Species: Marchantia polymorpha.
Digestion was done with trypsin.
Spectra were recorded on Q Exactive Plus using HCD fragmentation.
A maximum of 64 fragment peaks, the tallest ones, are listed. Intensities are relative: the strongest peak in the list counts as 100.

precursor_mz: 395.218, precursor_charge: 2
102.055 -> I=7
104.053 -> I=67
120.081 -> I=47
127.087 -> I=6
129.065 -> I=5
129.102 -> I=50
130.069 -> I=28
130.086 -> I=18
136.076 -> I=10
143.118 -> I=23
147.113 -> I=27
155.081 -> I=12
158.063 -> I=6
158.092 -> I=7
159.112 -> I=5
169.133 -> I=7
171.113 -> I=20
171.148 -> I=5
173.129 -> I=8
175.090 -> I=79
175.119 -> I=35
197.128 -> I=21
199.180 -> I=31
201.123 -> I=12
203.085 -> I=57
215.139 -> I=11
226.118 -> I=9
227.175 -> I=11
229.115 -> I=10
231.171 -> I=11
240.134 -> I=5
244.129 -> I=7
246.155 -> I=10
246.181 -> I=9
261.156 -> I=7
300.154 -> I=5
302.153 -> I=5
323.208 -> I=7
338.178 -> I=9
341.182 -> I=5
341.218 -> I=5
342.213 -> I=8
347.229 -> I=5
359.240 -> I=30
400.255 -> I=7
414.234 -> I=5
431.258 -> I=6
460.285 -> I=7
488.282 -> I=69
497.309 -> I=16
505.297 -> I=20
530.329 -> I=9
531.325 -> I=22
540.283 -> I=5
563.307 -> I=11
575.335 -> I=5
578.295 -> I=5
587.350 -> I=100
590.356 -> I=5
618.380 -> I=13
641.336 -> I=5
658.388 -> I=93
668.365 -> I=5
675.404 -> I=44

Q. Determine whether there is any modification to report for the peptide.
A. The answer is no.

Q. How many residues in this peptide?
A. Residue count: 7.

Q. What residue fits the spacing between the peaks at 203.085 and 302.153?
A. Observed 99.068, residue mass 99.068, matched to valine (V).

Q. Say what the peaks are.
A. [(175.12, "y(1)"), (246.16, "y(2)"), (359.24, "y(3)"), (488.28, "y(4)"), (587.35, "y(5)"), (658.39, "y(6)"), (203.09, "b(2)"), (302.15, "b(3)"), (158.09, "y(1)-NH3"), (342.21, "y(3)-NH3"), (175.09, "a(2)"), (143.12, "internal AV-CO"), (171.11, "internal AV"), (300.15, "internal AVE"), (102.06, "Imm-E"), (104.05, "Imm-M")]

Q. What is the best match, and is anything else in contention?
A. MAVELAR
Estimated probability: 0.99
Other contenders: -